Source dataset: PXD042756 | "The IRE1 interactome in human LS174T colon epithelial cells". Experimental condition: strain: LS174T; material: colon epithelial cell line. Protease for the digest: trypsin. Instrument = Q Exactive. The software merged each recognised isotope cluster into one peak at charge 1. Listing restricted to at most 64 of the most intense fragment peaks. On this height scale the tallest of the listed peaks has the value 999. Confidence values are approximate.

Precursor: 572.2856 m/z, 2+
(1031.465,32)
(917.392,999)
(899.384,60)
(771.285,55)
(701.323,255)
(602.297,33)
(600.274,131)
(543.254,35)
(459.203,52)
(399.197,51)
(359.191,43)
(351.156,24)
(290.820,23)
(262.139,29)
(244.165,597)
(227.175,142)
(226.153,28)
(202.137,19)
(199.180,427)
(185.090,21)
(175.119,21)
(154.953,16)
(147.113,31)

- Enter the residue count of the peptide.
  The peptide is 11 residues long.

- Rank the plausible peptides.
  LISETGGSHDK (99%)

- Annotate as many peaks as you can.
  147.11,y(1)
199.18,a(2)
227.18,b(2)
262.14,y(2)
399.20,y(3)
459.20,y(9)++
543.25,y(5)
600.27,y(6)
701.32,y(7)
899.38,y(9)-H2O
917.39,y(9)

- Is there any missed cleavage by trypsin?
  No site was missed.

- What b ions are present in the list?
  b2.